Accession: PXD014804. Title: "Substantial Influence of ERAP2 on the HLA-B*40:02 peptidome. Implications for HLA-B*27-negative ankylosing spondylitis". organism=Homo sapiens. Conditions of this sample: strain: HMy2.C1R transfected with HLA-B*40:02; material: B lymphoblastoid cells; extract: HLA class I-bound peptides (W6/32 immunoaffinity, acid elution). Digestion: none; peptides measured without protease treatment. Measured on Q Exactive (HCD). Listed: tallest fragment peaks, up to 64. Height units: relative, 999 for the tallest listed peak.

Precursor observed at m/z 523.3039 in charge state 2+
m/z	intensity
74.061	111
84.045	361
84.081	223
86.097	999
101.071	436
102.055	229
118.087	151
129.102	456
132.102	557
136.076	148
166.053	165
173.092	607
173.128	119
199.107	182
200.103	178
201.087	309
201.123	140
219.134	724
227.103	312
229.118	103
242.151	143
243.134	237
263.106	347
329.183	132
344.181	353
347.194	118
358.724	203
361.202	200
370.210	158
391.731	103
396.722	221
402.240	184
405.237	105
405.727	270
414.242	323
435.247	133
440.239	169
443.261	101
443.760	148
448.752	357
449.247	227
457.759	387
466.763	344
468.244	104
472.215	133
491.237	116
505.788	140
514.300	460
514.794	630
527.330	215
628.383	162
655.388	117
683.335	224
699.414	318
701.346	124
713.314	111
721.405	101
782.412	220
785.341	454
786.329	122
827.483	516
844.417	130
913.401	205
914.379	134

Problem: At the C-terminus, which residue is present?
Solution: That is leucine or isoleucine (L/I).

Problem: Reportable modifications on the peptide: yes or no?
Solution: Negative.

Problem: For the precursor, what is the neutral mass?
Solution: M = (m/z − 1.00728) × 2 = 1044.593 Da.

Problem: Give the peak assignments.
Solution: imm(T) at 74.06 | imm(E-H2O) at 84.05 | imm(K-NH3) at 84.08 | imm(L/I) at 86.10 | imm(Q) at 101.07 | imm(E) at 102.06 | y1 at 132.10 | internal-TA at 173.09 | internal-AQ at 200.10 | y2-H2O at 201.12 | y2 at 219.13 | y3-H2O at 329.18 | y3 at 347.19 | b7-H2O 2+ at 405.24 | b7-NH3 2+ at 405.73 | b3 at 414.24 | b8-H2O 2+ at 448.75 | b8-NH3 2+ at 449.25 | b8 2+ at 457.76 | precursor-H2O 2+ at 514.30 | precursor-NH3 2+ at 514.79 | b4 at 527.33 | b5 at 628.38 | b6 at 699.41 | b7 at 827.48

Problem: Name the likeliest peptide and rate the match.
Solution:
1) REKITAQSI (prob. 0.99)

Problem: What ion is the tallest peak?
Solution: m/z 86.097 is assigned as imm(L/I), that is, the immonium ion of leucine or isoleucine.